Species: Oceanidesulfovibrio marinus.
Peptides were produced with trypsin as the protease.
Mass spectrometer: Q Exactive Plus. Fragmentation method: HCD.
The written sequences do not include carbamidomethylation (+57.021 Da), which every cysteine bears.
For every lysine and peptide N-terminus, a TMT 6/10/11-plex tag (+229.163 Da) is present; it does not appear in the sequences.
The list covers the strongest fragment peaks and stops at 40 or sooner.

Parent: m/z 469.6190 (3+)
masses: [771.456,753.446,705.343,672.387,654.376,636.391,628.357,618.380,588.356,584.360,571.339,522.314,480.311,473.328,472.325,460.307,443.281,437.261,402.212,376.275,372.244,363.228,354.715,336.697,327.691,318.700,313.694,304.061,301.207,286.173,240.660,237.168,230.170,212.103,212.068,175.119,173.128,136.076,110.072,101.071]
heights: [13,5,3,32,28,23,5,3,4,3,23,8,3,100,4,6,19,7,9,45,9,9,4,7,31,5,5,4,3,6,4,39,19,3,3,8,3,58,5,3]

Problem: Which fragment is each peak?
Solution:
mz,ion
376.275,y1
473.328,y2
237.168,y2(2+)
636.391,y3
318.700,y3(2+)
301.207,b1
372.244,b2
443.281,b3
571.339,b4
672.387,b5
771.456,b6
618.380,y3-H2O
654.376,b5-H2O
753.446,b6-H2O
101.071,immonium Q
136.076,immonium Y
230.170,intact tag

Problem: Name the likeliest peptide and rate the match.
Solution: AAAQTVYPK (0.99)

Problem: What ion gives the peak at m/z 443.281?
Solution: The peak at m/z 443.281 comes from b3, that is, the first 3 residues (AAA), charge 1+.

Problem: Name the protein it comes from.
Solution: C4-dicarboxylate ABC transporter substrate-binding protein (DQK91_04470, A0A6P1ZK02), residues 311 to 319.

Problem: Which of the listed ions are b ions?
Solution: b1, b2, b3, b4, b5 and b6.

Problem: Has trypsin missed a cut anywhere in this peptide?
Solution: Count: 0.